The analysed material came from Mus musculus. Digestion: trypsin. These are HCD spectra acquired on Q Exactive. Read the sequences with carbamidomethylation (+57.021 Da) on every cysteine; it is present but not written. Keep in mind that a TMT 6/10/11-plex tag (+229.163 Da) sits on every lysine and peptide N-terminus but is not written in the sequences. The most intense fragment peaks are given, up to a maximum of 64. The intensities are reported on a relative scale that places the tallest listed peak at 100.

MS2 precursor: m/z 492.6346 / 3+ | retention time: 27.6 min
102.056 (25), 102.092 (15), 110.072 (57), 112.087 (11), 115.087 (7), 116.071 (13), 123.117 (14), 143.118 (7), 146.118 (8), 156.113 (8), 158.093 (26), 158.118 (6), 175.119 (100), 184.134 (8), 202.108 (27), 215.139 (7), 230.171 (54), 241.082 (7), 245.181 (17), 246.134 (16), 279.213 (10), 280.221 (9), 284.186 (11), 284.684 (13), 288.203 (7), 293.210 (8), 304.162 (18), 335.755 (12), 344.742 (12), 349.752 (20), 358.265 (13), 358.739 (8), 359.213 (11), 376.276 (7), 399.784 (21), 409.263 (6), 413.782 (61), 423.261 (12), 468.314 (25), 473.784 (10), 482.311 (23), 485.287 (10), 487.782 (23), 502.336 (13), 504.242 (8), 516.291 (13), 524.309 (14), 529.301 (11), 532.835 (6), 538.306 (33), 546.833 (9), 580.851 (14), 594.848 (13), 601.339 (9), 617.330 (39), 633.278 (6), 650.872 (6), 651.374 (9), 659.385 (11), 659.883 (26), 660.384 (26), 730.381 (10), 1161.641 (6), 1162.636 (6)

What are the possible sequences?
KEEETLLR
ID confidence: very strong

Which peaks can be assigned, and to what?
102.056 [immonium E]; 112.087 [immonium R-17]; 158.093 [y1-17]; 175.119 [y1]; 230.171 [whole tag]; 288.203 [y2]; 358.739 [b2^2]; 423.261 [b3^2]; 487.782 [b4^2]; 502.336 [y4]; 529.301 [b5-18^2]; 538.306 [b5^2]; 594.848 [b6^2]